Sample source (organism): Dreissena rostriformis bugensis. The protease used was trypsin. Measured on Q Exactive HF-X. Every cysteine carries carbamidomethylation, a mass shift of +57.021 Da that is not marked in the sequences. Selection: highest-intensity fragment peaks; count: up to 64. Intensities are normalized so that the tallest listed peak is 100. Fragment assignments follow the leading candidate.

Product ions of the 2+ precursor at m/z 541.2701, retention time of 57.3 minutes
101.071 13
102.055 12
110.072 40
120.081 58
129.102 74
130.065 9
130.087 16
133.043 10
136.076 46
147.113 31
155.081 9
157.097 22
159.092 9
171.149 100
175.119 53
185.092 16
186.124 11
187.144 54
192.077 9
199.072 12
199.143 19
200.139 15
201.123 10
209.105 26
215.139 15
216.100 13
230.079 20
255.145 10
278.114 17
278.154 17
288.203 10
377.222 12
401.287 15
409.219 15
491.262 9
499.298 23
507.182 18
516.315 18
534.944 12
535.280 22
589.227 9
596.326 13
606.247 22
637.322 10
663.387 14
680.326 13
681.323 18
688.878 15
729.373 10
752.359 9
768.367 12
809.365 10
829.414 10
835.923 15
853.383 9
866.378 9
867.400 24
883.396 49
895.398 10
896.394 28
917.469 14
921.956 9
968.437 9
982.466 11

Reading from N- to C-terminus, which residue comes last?
K, that is, lysine.

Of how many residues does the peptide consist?
It contains 9 residues.

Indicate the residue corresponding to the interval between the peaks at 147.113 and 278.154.
Measured gap 131.041 versus residue mass 131.040: a match to methionine (M).

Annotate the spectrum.
y1-H2O at 129.102, y1-NH3 at 130.087, immonium Y at 136.076, y1 at 147.113, a2 at 171.149, b2 at 199.143, y2 at 278.154, y3 at 377.222, y4 at 491.262, int. DNYN at 507.182, y6 at 768.367, y7-NH3 at 866.378, y7 at 883.396, y8 at 982.466

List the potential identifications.
1. VVDNYNVMK: very strong, 99%

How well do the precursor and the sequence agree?
The calculated value is m/z 541.2710, and the resulting error is -1.6 ppm.